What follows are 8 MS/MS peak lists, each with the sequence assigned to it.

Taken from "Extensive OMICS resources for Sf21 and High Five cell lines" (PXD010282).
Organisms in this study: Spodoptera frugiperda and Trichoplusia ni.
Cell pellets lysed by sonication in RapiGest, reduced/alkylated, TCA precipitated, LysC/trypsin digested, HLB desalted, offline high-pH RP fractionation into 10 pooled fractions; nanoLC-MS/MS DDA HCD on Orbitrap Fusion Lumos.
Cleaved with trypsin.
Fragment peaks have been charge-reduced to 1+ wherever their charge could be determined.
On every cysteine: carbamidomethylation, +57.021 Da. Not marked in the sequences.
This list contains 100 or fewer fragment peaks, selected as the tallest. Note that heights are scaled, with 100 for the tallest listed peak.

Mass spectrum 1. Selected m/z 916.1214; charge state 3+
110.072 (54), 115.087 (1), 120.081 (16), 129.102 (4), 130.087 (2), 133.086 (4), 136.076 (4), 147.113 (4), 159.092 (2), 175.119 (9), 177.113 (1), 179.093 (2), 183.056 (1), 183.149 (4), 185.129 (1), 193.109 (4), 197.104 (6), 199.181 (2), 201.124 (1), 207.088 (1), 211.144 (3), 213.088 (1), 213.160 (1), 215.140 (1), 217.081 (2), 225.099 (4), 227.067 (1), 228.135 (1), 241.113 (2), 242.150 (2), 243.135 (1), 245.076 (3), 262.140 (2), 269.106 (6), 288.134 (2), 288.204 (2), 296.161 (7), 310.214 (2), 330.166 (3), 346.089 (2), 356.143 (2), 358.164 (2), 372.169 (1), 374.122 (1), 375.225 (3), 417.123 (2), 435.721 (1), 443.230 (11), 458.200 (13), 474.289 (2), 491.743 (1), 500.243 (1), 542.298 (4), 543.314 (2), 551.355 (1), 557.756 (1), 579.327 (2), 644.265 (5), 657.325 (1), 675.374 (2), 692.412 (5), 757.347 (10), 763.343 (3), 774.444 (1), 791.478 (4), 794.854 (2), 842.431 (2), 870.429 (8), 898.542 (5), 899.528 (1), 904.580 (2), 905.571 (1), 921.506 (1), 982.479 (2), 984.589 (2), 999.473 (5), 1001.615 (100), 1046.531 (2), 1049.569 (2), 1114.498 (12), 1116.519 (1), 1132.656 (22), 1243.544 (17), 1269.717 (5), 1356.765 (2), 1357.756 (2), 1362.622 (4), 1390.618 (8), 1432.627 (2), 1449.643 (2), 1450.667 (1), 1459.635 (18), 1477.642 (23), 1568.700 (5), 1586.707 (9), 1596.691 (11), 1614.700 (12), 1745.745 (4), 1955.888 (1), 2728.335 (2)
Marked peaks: y8 1001.615, imm H 110.072, b13 1477.642, y9 1132.656, b13-H2O 1459.635, b11 1243.544, imm F 120.081, b4 458.200, b10 1114.498, b14 1614.700, b14-H2O 1596.691, b7 757.347, y1 175.119, a14 1586.707, b8 870.429, b12 1390.618, int. HM 269.106, b2-NH3 197.104, y10 1269.717, b6 644.265, b9 999.473, y5 692.412, y6 791.478, int. SH 225.099, b15 1745.745, imm Y 136.076, a12 1362.622, int. PI-CO 183.149, int. ED 245.076, int. PI 211.144, y8-NH3 984.589, y5-NH3 675.374, int. LQ 242.150, int. ED-CO 217.081, int. PIV 310.214, y4 579.327, y11 1356.765, a13 1449.643, int. IED 358.164, y2 288.204, int. HM-CO 241.113, int. FSH 372.169, b9(2+) 500.243, int. EI 243.135, b17 1955.888, int. ED-H2O 227.067, int. SH-H2O 207.088, y6-NH3 774.444, int. PIVLQ 551.355, b10(2+) 557.756, b8(2+) 435.721, int. IV 213.160, int. EI-CO 215.140, int. EDE 374.122
Best candidate: RGEDGEIIEDEFSHMPIVLQYLR, 99%
Theoretical neutral mass: 2745.3432 Da
Share of listed intensity explained: 80%
Backbone bonds with an ion: 16 of 22
Measured neutral mass: 2745.342 Da
Order taken from the database: R1-D4, G5-E6, P16-I17, Q20-Y21

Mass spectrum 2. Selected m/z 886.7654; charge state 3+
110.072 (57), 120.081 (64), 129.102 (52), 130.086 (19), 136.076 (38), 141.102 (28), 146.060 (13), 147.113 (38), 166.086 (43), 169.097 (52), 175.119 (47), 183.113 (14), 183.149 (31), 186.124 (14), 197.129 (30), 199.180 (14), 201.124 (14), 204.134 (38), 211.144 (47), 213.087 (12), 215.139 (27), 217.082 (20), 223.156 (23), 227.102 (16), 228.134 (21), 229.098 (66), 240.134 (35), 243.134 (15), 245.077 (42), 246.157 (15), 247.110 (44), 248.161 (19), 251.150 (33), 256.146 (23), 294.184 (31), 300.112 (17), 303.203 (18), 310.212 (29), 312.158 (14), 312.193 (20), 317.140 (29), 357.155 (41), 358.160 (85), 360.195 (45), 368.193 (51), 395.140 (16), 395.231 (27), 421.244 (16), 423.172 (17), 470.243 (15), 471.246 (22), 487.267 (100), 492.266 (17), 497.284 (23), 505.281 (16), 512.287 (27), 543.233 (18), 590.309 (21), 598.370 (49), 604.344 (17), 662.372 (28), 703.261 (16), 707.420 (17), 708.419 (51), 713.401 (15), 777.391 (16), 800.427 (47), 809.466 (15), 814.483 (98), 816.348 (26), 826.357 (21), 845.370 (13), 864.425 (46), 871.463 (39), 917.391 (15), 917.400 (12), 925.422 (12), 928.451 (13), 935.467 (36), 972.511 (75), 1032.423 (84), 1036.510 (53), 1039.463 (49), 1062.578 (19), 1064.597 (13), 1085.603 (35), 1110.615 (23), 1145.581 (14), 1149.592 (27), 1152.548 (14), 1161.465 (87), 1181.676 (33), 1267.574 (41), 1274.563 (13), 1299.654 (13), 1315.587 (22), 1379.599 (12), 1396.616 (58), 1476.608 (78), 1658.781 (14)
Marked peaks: y10-CH4SO 972.511, b12 1396.616, imm H 110.072, y10 1036.510, y6-CH4SO 598.370, b9 1039.463, y8-CH4SO 800.427, y1 175.119, y8 864.425, b11 1267.574, y9-CH4SO 871.463, y9 935.467, y11-CH4SO 1085.603, y6 662.372, a2 215.139, y11 1149.592, b7 826.357, y7 777.391, y2 246.157, b2 243.134, b10 1152.548, b8 925.422, b12-NH3 1379.599
Best candidate: IENHQGM[Oxidation]VNLDEIITASDGIM[Oxidation]VAR, 99%
Theoretical neutral mass: 2657.2789 Da
Share of listed intensity explained: 26%
Backbone bonds with an ion: 15 of 23
Measured neutral mass: 2657.274 Da
Order taken from the database: I1-E2, N3-M7, G19-V22

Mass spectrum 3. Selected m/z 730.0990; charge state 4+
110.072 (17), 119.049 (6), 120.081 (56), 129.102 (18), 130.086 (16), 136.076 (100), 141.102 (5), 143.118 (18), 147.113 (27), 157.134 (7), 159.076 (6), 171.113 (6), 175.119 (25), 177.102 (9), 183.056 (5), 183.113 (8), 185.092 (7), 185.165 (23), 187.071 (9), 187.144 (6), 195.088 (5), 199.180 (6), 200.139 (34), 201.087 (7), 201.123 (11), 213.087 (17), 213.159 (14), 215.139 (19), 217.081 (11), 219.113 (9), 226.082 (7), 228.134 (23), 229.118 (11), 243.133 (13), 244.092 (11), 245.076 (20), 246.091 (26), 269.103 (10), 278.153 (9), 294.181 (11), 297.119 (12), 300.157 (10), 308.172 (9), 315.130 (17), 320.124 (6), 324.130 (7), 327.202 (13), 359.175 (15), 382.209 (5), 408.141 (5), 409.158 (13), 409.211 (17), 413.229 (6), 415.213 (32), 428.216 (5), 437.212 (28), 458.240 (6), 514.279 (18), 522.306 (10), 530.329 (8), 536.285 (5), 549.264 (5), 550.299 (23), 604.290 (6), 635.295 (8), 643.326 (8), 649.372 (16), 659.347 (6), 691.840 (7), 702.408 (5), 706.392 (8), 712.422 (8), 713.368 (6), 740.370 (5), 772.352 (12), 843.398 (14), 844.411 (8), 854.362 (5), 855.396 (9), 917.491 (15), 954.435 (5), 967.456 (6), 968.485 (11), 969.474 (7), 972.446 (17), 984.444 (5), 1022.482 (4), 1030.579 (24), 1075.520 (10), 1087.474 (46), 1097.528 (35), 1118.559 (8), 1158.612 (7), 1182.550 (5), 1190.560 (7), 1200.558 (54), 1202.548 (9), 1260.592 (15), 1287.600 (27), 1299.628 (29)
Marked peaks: imm Y 136.076, imm F 120.081, y10 1200.558, y9 1087.474, b10 1097.528, int. NI-CO 200.139, y3 415.213, y11 1299.628, b4 437.212, y1 147.113, int. MN 246.091, int. IV-CO 185.165, b5 550.299, int. NI 228.134, int. DE 245.076, a2 215.139, y4 514.279, y1-H2O 129.102, y8 972.446, imm H 110.072, b6 649.372, y1-NH3 130.086, int. MNI 359.175, b11 1260.592, int. IV 213.159, y7 843.398, int. NIV 327.202, b2 243.133, int. YMN 409.158, int. DE-CO 217.081, int. LD-CO 201.123, int. LD 229.118, b9 968.485, a5 522.306, b3 300.157, y2 278.153, int. EG 187.071, b4(2+) 219.113, int. GHI 308.172, b21(2+) 1202.548, y5 643.326, b7 706.392, int. EA 201.087, int. EGH 324.130, int. MNIV 458.240, int. EG-CO 159.076, int. GFD 320.124, y8-H2O 954.435, y10-H2O 1182.550, int. DEY 408.141, b10(2+) 549.264, int. GH 195.088
Best candidate: IEGHIVGFDEYMNIVLDEAEEVHMK, 99%
Theoretical neutral mass: 2916.3674 Da
Share of listed intensity explained: 68%
Backbone bonds with an ion: 19 of 24
Measured neutral mass: 2916.367 Da
Order taken from the database: I1-E2, F8-D9, M12-I14, A19-E20

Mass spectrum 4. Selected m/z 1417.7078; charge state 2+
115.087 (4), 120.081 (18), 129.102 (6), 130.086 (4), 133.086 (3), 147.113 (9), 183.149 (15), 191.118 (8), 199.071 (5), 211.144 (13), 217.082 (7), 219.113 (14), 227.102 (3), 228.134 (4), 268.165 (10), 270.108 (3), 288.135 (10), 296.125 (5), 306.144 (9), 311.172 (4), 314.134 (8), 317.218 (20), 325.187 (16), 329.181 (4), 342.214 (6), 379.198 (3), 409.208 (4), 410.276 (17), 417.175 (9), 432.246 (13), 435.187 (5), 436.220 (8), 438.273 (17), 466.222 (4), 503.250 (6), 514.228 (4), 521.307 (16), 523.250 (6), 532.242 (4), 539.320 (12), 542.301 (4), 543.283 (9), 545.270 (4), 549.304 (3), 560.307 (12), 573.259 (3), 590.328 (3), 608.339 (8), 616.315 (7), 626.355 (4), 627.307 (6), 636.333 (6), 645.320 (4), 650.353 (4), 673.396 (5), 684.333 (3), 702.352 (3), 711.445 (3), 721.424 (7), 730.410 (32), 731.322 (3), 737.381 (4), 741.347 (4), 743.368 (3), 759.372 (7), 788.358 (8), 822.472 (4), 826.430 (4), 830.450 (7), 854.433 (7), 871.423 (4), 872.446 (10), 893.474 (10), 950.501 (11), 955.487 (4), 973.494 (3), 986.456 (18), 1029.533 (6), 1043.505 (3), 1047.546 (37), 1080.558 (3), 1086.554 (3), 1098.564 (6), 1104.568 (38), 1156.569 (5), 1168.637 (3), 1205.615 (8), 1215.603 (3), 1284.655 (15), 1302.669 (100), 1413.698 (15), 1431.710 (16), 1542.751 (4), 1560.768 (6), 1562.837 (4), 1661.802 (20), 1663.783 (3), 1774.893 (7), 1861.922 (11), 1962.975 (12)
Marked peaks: y13 1302.669, y11 1104.568, y10 1047.546, y7 730.410, y3 317.218, y16 1661.802, imm F 120.081, int. PLGGL 438.273, int. PLGG 325.187, y14 1431.710, y13-H2O 1284.655, y14-H2O 1413.698, int. PL-CO 183.149, b2 219.113, int. PL 211.144, y4 432.246, int. PLGGLT 539.320, y19 1962.975, y5 560.307, y18 1861.922, y9 950.501, b9 872.446, y8 893.474, b3-H2O 288.135, int. PLG 268.165, y1 147.113, b4-H2O 417.175, b3 306.144, y5-NH3 543.283, a2 191.118, y12 1205.615, int. SEP 314.134, y17 1774.893, int. SE 217.082, b9-H2O 854.433, b8 759.372, y1-H2O 129.102, y15 1560.768, b6-H2O 627.307, y10-H2O 1029.533, int. SEP-H2O 296.125, b4 435.187, int. SE-H2O 199.071, y1-NH3 130.086, b10-H2O 955.487, b5 532.242, int. LGG 228.134, b6 645.320, int. GGLT 329.181, y15-H2O 1542.751, b5-H2O 514.228, b7-H2O 684.333, int. EP 227.102, y11-H2O 1086.554, b7 702.352, b10 973.494
Best candidate: FASEPLGGLTSLTEEPTGPGYGLQDGLK, 99%
Theoretical neutral mass: 2833.4022 Da
Share of listed intensity explained: 74%
Backbone bonds with an ion: 24 of 27
Measured neutral mass: 2833.401 Da
Order taken from the database: F1-A2, G22-L23, G26-L27

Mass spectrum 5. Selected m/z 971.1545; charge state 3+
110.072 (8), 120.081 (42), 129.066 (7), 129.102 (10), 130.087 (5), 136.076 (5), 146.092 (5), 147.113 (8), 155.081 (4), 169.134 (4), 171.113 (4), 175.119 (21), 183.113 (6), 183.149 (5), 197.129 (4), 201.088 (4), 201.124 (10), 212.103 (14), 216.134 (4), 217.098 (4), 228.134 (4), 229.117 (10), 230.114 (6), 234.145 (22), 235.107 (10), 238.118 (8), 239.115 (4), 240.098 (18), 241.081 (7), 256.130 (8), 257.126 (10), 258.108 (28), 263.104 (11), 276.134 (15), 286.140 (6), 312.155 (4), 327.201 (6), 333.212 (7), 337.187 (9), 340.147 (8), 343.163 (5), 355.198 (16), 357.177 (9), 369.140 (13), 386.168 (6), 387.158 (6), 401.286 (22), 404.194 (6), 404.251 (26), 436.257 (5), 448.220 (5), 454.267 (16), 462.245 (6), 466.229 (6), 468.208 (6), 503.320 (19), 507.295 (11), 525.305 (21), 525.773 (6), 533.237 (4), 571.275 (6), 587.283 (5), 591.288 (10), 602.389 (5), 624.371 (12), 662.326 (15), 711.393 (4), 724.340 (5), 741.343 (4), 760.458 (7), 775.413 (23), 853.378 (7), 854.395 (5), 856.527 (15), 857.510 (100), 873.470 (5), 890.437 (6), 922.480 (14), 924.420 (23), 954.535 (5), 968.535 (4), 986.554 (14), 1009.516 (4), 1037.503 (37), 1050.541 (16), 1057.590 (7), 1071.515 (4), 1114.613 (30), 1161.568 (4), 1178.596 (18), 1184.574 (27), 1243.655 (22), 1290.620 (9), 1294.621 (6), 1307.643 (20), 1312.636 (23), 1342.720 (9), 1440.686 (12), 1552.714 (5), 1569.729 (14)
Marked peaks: y9 857.510, imm F 120.081, b9 1037.503, y12 1114.613, int. QE 258.108, b10 1184.574, y4 404.251, b11 1312.636, b8 924.420, y2 234.145, y13 1243.655, int. PGTVVA 525.305, y5 503.320, int. QE-H2O 240.098, int. PGTVV 454.267, int. PGTV 355.198, int. PNLHEA 662.326, int. FQ 276.134, y10 986.554, b13 1569.729, int. PN 212.103, b12 1440.686, b2 263.104, int. QQ 257.126, int. TV 201.124, a2 235.107, y1-H2O 129.102, int. PNLHE 591.288, int. EV 229.117, int. QEV 357.177, y14 1342.720, y1 147.113, int. PGT-H2O 238.118, imm H 110.072, int. PGT 256.130, y3 333.212, b7 853.378, int. GA 129.066, y11 1057.590, y8 760.458, int. QQE 386.168, int. VEG 286.140, int. QE-CO 230.114, int. FQQ 404.194, int. TV-H2O 183.113, int. PNLH 462.245, b11-H2O 1294.621, y6 602.389, b6 724.340, b13-NH3 1552.714, b5 587.283, y1-NH3 130.087, int. PG 155.081, int. EA 201.088, a9 1009.516, y2-H2O 216.134, y10-H2O 968.535, int. FQQE 533.237, int. VA 171.113, int. NL 228.134
Best candidate: FDPNLHEALFQQEVEGAEPGTVVAVSK, 99%
Theoretical neutral mass: 2910.4400 Da
Share of listed intensity explained: 70%
Backbone bonds with an ion: 22 of 26
Measured neutral mass: 2910.442 Da
Order taken from the database: F1-D2, P3-L5, G20-T21

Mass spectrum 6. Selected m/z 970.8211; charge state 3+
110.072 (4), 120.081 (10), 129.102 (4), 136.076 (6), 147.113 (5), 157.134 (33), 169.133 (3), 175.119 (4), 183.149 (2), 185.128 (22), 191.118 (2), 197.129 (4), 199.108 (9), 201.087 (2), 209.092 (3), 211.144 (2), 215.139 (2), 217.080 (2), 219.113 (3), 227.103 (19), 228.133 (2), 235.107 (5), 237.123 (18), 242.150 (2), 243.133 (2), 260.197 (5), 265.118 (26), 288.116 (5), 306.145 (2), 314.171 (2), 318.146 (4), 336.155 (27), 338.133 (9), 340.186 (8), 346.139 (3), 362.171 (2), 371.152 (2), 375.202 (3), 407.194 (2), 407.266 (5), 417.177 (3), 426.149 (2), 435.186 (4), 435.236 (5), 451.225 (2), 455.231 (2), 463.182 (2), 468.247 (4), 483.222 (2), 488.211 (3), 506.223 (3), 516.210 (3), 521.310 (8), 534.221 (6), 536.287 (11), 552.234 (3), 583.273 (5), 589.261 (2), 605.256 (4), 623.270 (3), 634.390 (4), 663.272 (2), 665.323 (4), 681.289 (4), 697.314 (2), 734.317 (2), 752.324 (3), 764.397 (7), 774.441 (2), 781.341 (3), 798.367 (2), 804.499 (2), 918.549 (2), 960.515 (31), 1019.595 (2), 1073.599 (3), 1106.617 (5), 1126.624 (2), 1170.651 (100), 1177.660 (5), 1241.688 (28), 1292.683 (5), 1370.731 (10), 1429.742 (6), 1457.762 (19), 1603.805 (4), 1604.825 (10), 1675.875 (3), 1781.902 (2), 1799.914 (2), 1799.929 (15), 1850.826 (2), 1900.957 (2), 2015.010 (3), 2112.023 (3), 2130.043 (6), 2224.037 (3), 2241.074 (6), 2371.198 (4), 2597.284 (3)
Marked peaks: a2 157.134, b2 185.128, y17 1799.929, imm F 120.081, y4 521.310, int. IEP 340.186, y13 1429.742, y21-NH3 2241.074, y20 2130.043, y1 147.113, y2 260.197, y11 1177.660, y3 407.266, y10 1106.617, y12 1292.683, int. PELQD 583.273, imm H 110.072, y5 634.390, y1-H2O 129.102, y22 2371.198, y15 1603.805, int. PELQ 468.247, y24 2597.284, y19 2015.010, int. INF 375.202, y20-H2O 2112.023, b3 314.171, y7 804.499, y9 1019.595, y17-H2O 1781.902, y8 918.549, int. PELQDN 697.314
Best candidate: AIEPELQDNTPVSSHDASTNGLINFLK, 99%
Theoretical neutral mass: 2909.4407 Da
Share of listed intensity explained: 29%
Backbone bonds with an ion: 19 of 26
Measured neutral mass: 2909.441 Da
Order taken from the database: A1-I2, P4-E5, L6-Q7, N9-T10, P11-V12, G21-L22

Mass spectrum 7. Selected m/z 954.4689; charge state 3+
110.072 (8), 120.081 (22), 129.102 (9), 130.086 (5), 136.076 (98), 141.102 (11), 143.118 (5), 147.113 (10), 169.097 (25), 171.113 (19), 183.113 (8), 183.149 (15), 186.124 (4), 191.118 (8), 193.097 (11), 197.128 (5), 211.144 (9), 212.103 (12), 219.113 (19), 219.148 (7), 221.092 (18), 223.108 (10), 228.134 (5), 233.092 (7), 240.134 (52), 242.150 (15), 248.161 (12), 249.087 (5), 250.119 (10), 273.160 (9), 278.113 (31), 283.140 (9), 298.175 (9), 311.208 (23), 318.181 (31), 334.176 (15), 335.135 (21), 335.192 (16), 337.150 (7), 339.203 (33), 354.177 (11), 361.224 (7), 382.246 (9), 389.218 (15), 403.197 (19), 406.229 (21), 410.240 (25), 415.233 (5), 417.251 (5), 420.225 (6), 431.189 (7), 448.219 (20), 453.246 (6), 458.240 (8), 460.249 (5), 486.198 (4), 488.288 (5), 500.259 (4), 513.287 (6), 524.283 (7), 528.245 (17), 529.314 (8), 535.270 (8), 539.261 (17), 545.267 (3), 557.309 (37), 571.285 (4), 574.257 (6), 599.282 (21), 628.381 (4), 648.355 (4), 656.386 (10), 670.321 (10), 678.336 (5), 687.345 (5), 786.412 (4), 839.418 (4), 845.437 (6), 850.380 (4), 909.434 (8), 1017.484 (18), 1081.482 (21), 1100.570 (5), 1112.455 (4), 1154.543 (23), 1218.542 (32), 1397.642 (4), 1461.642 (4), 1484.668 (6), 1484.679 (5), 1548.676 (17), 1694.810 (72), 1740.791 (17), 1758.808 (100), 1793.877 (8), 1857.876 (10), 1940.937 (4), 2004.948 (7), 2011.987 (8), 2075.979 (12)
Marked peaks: y16 1758.808, imm Y 136.076, y16-CH4SO 1694.810, int. PAA 240.134, int. PAAVAF 557.309, int. PAAV 339.203, y11 1218.542, int. VAF 318.181, int. PAAVA 410.240, y11-CH4SO 1154.543, imm F 120.081, b6-NH3 599.282, y4 406.229, y10 1081.482, int. GYN 335.135, b4 448.219, b2 171.113, y10-CH4SO 1017.484, y16-H2O 1740.791, b5-NH3 528.245, y14 1548.676, y3 335.192, int. AVAF 389.218, b3 334.176, int. AAV 242.150, y19 2075.979, y2 248.161, int. NPAA 354.177, y1 147.113, b7-NH3 670.321, y17 1857.876, int. PIS 298.175, int. NPA 283.140, y1-H2O 129.102, y19-CH4SO 2011.987, imm H 110.072, y8 909.434, y5 535.270, y17-CH4SO 1793.877, b4-NH3 431.189, y18 2004.948, y8-CH4SO 845.437, a4 420.225, int. PISGWH 678.336, a2 143.118, int. VAFV 417.251, int. AFVP 415.233, b7 687.345, y14-CH4SO 1484.679, y1-NH3 130.086, y13 1461.642, y6 648.355, y13-CH4SO 1397.642, y18-CH4SO 1940.937, b8 786.412, b5 545.267
Best candidate: IGYNPAAVAFVPISGWHGDNM[Oxidation]LEASTK, 99%
Theoretical neutral mass: 2860.3854 Da
Share of listed intensity explained: 71%
Backbone bonds with an ion: 20 of 26
Measured neutral mass: 2860.385 Da
Order taken from the database: I1-G2, P12-I13, G15-W16, G18-D19, N20-M21

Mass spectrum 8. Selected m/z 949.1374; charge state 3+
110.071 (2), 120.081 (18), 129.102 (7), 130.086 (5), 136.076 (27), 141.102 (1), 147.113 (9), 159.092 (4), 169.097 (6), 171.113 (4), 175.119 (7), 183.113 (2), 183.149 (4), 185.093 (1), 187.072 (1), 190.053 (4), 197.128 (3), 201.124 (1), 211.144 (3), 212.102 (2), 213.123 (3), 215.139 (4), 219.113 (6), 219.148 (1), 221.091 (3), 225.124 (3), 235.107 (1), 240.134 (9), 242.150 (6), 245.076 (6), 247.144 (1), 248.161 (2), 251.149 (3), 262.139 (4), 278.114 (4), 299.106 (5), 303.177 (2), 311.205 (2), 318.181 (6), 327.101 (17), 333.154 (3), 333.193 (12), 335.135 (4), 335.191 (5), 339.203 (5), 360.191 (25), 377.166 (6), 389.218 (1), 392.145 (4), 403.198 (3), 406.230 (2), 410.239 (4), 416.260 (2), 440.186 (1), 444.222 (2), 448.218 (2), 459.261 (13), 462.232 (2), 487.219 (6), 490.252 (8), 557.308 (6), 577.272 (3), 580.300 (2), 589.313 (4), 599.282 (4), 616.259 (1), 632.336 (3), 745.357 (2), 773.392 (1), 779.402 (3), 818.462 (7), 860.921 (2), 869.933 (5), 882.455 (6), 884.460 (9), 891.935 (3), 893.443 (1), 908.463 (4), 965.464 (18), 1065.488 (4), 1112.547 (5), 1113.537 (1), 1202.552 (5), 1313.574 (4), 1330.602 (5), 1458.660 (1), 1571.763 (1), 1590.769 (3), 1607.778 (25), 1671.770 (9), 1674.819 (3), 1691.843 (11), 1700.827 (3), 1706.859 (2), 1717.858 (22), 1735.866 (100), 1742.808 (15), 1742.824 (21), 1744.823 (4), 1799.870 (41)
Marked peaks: imm Y 136.076, y16 1742.824, imm F 120.081, y1 147.113, y1-H2O 129.102, b17-NH3(2+) 882.455, y1-NH3 130.086, y11 1202.552, y3 335.191, b6-NH3 599.282, y3-H2O(2+) 159.092, b2 171.113, y10 1065.488, y7 779.402, imm H 110.071, b4 448.218, y2 248.161, y4 406.230, y8 893.443
Best candidate: IGYNPAAVAFVPISGWHGDNMLEASTK, 90%
Theoretical neutral mass: 2844.3905 Da
Share of listed intensity explained: 19%
Backbone bonds with an ion: 11 of 26
Measured neutral mass: 2844.390 Da
Order taken from the database: I1-G2, Y3-N4, P5-V11, P12-W16, G18-D19, M21-E23